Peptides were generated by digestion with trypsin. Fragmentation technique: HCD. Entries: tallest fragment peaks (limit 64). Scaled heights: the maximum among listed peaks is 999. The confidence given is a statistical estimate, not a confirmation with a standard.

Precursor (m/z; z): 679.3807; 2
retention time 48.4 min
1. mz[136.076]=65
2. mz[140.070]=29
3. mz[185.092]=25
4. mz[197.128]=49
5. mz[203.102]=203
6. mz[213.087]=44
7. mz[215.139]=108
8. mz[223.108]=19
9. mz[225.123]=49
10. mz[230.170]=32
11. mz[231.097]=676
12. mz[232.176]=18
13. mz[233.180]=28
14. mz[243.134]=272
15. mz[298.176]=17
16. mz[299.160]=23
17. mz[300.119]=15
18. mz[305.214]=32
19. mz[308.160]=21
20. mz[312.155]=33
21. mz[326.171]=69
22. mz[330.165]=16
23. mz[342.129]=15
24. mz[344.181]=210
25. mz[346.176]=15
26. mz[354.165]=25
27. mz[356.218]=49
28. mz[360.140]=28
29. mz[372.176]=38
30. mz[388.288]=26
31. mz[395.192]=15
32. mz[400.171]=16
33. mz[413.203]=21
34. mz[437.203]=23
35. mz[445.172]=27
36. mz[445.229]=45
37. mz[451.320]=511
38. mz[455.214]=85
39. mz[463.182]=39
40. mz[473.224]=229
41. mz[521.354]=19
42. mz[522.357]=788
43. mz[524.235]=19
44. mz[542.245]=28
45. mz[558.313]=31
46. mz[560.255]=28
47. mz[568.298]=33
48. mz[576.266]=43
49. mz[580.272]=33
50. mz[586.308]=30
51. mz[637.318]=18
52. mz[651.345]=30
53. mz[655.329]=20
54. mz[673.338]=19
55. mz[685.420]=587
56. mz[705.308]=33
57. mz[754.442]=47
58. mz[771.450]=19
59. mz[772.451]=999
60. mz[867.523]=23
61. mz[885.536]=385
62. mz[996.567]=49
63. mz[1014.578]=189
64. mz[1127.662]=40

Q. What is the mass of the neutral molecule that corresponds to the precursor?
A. That works out to 1356.747 Da: (m/z − 1.00728) × 2.

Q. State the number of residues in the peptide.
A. It contains 9 residues.

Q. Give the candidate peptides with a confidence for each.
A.
1. TEIELSYAK(tmtpro) | 99%

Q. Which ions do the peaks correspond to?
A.
136.076: imm Y
203.102: a2
213.087: b2-H2O
215.139: internal EI-CO
225.123: internal EI-H2O
231.097: b2
243.134: internal EI
305.214: tag ion
312.155: internal ELS-H2O
326.171: b3-H2O
330.165: internal ELS
344.181: b3
354.165: internal EIE-H2O
356.218: internal IEL
372.176: internal EIE
445.229: a4
451.320: y1
455.214: b4-H2O
473.224: b4
522.357: y2
558.313: a5
568.298: b5-H2O
586.308: b5
655.329: b6-H2O
673.338: b6
685.420: y3
754.442: y4-H2O
772.451: y4
867.523: y5-H2O
885.536: y5
996.567: y6-H2O
1014.578: y6
1127.662: y7

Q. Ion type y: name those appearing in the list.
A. y1, y2, y3, y4, y5, y6 and y7.

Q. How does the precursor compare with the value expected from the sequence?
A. Theory gives m/z 679.3803; the error is then +0.5 ppm.

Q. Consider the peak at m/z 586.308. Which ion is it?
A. The signal at m/z 586.308 is annotated b5: the first 5 residues (TEIEL), charge 1+.

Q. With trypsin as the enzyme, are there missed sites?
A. Count: 0.